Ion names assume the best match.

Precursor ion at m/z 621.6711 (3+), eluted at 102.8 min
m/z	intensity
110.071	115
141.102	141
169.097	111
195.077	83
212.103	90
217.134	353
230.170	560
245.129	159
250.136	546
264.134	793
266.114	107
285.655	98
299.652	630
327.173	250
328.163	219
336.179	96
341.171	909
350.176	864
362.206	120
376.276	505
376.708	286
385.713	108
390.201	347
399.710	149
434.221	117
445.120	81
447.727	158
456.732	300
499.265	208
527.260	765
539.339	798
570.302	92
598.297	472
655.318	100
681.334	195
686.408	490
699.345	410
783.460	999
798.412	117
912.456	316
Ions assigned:
376.276 → y1
539.339 → y2
686.408 → y3
783.460 → y4
390.201 → b1
527.260 → b2
264.134 → b2++
598.297 → b3
299.652 → b3++
699.345 → b4
350.176 → b4++
798.412 → b5
399.710 → b5++
912.456 → b6
456.732 → b6++
681.334 → b4-H2O
341.171 → b4-H2O++
447.727 → b6-H2O++
362.206 → a1
499.265 → a2
570.302 → a3
141.102 → internal PA-CO
169.097 → internal PA
212.103 → internal NP
217.134 → internal PF-CO
245.129 → internal PF
110.071 → imm(H)
230.170 → tag ion
Proposed peptide: [TMT6plex]-C[Carbamidomethyl]HATVNPAPFYK[TMT6plex] (99%)
Modifications: a TMT 6/10/11-plex tag on the N-terminus, carbamidomethylation on C1 and a TMT 6/10/11-plex tag on K12
Mass error: +0.0 ppm
Intensity explained: 84%
Backbone bonds with an ion: 10 of 11
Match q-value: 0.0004
Stretches of unproven order: P7-A8

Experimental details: Sample origin: Homo sapiens. Sample conditions: material: seminal plasma. The sample was digested using trypsin. Recorded with HCD fragmentation (instrument: LTQ Orbitrap Velos).